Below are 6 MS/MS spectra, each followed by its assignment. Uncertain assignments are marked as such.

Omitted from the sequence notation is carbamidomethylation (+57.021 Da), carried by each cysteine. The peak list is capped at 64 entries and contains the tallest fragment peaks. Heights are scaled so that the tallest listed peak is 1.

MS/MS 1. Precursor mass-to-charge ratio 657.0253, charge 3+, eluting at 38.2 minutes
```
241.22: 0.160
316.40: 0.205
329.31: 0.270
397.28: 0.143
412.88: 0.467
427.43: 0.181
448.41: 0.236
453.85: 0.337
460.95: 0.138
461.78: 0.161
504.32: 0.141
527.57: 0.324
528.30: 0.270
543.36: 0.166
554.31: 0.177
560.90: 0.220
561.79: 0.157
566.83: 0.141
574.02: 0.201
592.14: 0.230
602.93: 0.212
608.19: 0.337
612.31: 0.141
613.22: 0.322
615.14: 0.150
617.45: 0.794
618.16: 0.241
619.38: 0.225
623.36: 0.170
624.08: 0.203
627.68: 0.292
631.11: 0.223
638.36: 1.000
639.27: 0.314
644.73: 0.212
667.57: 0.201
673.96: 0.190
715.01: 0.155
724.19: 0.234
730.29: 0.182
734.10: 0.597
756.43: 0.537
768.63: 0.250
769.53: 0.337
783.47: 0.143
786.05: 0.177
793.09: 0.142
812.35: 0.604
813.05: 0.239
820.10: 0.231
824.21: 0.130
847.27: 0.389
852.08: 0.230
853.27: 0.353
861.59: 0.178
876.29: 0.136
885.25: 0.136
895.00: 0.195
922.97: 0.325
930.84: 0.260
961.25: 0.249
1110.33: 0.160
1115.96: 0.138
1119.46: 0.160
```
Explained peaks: 734.10 -> y7+ | 847.27 -> y8+ | 961.25 -> y9+ | 624.08 -> y12++ | 412.88 -> b4+ | 793.09 -> b8+ | 453.85 -> b9++ | 504.32 -> b10++ | 617.45 -> b12++ | 592.14 -> b6-NH3+
Hits:
- ANNIPVIAITNIGDNTTAR selected as M+1 (45%)
- ANNIPVIAITN[+0.9840]IGDNTTAR (15%)
- other (40%)
A deamidated peptide is hard to tell from a heavier isotope of the unmodified one.

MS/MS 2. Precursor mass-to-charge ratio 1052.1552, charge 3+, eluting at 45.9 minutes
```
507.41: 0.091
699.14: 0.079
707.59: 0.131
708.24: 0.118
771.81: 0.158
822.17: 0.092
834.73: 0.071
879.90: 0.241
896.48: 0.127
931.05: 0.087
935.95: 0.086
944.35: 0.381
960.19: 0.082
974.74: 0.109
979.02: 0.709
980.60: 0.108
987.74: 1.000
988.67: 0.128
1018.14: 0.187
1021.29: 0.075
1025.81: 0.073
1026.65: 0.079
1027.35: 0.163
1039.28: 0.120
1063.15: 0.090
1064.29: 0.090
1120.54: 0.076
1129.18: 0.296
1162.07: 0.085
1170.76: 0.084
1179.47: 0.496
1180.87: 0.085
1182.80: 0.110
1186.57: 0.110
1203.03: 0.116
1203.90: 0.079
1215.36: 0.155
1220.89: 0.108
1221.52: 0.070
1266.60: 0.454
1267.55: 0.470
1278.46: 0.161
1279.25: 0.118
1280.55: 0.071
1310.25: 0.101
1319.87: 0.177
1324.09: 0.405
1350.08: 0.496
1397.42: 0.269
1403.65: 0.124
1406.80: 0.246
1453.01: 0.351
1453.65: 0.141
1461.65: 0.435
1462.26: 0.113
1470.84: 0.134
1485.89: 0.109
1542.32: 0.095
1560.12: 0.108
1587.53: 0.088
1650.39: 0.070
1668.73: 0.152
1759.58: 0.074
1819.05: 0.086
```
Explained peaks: 507.41 -> y4+ | 896.48 -> y7+ | 1179.47 -> y10+ | 1266.60 -> y11+ | 1668.73 -> y15+ | 834.73 -> y15++ | 1186.57 -> y22++ | 1026.65 -> b11+ | 708.24 -> b15++ | 771.81 -> b17++ | 822.17 -> b18++ | 879.90 -> b19++ | 944.35 -> b20++ | 987.74 -> b21++ | 1203.03 -> b25++ | 1267.55 -> b26++ | 1324.09 -> b27++ | 1461.65 -> b29++ | 1120.54 -> b24-H2O++ | 979.02 -> b21-H2O++ or y29+++ | 1397.42 -> y27++ or b28++ | 1453.01 -> b29-H2O++ or b29-NH3++
Hits:
- AM[+15.9949]AAGGHAVMLGSMLAGTDESPGEFEIFQGR selected as M+1 (65%)
- AMAAGGHAVM[+15.9949]LGSMLAGTDESPGEFEIFQGR selected as M+1 (25%)
- AMAAGGHAVMLGSM[+15.9949]LAGTDESPGEFEIFQGR selected as M+1 (5%)
Same sequence; the site is what is uncertain.

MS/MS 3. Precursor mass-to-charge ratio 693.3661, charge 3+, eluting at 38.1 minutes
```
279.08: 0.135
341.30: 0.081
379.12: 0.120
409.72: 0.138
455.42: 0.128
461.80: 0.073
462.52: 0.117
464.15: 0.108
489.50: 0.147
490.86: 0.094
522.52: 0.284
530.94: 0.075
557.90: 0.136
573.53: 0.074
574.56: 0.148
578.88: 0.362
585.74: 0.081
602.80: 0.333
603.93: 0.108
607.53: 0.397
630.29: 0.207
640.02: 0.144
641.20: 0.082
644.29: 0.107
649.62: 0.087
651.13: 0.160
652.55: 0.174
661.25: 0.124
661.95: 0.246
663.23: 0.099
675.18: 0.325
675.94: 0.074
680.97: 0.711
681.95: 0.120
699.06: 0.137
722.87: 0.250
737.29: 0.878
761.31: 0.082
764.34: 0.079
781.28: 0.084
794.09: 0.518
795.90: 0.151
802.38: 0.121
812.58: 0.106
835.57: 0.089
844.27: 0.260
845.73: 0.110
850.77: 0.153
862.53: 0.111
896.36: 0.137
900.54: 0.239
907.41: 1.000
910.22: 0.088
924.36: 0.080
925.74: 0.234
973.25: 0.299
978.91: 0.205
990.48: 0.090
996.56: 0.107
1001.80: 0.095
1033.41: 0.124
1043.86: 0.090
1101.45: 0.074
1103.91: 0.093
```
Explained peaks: 761.31 -> y7+ | 522.52 -> y11++ | 578.88 -> y12++ | 607.53 -> y13++ | 680.97 -> y14++ | 737.29 -> y15++ | 794.09 -> y16++ | 850.77 -> y17++ | 907.41 -> y18++ | 973.25 -> y19++ | 1033.41 -> b9+
Hits:
- MMNLIIM[+15.9949]GLPGAGKGTQAEK selected as M+2 (98%)

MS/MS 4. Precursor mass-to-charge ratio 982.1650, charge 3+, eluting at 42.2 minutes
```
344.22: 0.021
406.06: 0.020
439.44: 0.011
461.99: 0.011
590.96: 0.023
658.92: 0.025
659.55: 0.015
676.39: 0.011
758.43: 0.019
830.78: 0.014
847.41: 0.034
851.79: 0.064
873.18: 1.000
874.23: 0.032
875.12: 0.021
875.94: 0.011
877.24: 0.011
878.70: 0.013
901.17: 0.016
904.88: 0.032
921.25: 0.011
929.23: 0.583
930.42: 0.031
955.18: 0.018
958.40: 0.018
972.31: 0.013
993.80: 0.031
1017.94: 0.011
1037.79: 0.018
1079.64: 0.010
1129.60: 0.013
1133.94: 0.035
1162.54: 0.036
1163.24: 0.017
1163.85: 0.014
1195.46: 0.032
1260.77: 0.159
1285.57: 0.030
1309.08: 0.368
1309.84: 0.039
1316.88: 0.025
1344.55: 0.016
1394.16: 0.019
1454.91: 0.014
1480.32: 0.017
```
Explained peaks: 993.80 -> y17++ | 1133.94 -> y20++ | 1162.54 -> y21++ | 1260.77 -> y23++ | 1309.08 -> y24++ | 873.18 -> y24+++ | 929.23 -> y26+++
Hits:
- ASPAPPVGPALGQAQVNIM[+15.9949]GFCKEFNAR selected as M+1 (90%)

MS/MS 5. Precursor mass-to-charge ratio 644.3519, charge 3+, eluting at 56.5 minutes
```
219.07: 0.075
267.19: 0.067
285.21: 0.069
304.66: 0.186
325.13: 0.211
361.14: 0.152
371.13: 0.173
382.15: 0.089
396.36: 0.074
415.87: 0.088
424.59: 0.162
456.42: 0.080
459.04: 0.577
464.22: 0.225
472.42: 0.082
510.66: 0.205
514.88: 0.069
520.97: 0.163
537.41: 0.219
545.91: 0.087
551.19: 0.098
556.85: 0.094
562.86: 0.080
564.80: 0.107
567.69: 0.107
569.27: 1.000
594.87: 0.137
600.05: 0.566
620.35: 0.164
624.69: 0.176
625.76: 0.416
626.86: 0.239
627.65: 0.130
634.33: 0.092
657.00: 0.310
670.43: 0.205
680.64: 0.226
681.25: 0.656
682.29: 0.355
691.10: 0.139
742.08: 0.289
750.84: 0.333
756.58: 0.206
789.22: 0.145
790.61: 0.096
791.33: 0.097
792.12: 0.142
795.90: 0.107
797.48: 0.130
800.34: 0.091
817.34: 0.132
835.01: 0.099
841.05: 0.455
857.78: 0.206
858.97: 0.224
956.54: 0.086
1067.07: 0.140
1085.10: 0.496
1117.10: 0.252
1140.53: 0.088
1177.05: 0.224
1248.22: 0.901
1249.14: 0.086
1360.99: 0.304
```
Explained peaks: 371.13 -> y3+ | 569.27 -> y5+ | 285.21 -> y5++ | 594.87 -> y10++ | 600.05 -> b5+ | 742.08 -> b7+ | 841.05 -> b8+ | 1085.10 -> b10+ | 1248.22 -> b11+ | 624.69 -> b11++ | 681.25 -> b12++ | 1249.14 -> b11+ isotope
Hits:
- ILELMAAVDEYIPTPVR selected as M+1 (99%)

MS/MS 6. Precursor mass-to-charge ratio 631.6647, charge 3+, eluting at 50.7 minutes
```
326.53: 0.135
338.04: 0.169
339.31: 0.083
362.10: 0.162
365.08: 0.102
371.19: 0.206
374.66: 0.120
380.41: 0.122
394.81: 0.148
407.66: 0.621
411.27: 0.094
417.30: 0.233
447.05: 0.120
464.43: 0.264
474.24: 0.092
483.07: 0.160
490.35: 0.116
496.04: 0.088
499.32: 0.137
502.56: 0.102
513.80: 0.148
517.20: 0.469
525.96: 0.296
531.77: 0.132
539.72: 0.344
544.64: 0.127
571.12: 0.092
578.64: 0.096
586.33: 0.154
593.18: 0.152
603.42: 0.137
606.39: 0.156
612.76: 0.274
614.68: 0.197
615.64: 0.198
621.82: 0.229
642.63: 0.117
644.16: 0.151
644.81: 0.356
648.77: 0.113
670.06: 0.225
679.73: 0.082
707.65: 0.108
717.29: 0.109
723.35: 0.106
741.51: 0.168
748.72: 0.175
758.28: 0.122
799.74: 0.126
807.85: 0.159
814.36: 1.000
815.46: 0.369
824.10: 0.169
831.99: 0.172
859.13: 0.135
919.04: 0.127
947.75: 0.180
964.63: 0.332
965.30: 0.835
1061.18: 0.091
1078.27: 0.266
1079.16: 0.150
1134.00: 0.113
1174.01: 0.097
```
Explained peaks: 474.24 -> y3+ | 717.29 -> y5+ | 814.36 -> y6+ | 407.66 -> y6++ | 464.43 -> y7++ | 723.35 -> b6+ | 965.30 -> b8+ | 483.07 -> b8++ | 539.72 -> b9++ | 571.12 -> y4-NH3+ | 815.46 -> y6+ isotope
Hits:
- FINGYQIELPENWLR selected as M+1 (85%)
- other (15%)

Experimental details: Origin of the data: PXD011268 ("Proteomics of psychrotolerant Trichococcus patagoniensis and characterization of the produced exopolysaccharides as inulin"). Organism(s): Trichococcus patagoniensis. The study examines cold adaptation in the psychrotolerant bacterium Trichococcus patagoniensis, which grows best at 30 °C but can grow below 0 °C and produces exopolysaccharide in the cold. Proteomes of cells grown at 0 °C and 30 °C were compared in quadruplicate cultures. Each sample was split into 4 gel slices, and the exopolysaccharide was characterised. Digested with trypsin. Which instrument and fragmentation? LTQ Orbitrap and CID. Expect fragment mass errors of up to 0.5 m/z.